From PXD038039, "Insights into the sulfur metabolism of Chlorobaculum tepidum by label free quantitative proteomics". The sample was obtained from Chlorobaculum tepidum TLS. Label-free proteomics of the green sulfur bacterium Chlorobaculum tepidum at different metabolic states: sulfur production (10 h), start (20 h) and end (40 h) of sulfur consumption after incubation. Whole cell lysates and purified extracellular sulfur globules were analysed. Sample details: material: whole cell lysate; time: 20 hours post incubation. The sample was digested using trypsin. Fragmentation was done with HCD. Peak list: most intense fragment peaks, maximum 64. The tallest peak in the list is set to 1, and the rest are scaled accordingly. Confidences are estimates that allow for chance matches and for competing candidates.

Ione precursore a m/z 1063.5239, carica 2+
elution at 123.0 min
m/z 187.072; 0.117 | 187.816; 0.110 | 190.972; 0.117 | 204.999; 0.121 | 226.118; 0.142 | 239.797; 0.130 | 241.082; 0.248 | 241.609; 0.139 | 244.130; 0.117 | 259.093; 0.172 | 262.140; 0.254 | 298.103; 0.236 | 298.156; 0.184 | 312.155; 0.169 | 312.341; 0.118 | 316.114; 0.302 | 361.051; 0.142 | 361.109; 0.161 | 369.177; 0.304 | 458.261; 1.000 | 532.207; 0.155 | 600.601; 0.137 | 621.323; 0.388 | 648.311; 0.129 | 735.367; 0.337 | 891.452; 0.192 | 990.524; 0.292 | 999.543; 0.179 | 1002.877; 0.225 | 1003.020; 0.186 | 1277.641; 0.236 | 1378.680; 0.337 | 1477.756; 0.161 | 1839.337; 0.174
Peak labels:
* 262.140 = y(2) +DK
* 458.261 = y(4) +PV
* 621.323 = y(5) +Y
* 735.367 = y(6) +N
* 891.452 = y(8) +GV
* 990.524 = y(9) +V
* 1277.641 = y(12) +GTE
* 1378.680 = y(13) +T
* 1477.756 = y(14) +V
* 259.093 = b(2) +EE
* 316.114 = b(3) +G
* 244.130 = y(2)-18
* 241.082 = b(2)-18
* 298.103 = b(3)-18
* 187.072 = internal-EG
* 312.155 = internal-PVD
Assignment: EEGVSFVTGTEVGVNYPVDK, 90%
Formula: C94H144N22O34
Theoretical neutral mass: 2125.0215 Da
Error: +5.5 ppm
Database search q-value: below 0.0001
Protein: Glutamate synthase, small subunit (gltD-2, Q8KFC5)
Species: Chlorobaculum tepidum
Measured neutral mass: 2125.033 Da
Residues whose order the peaks leave open: V4-F6, G9-E11, G13-V14, P17-V18, D19-K20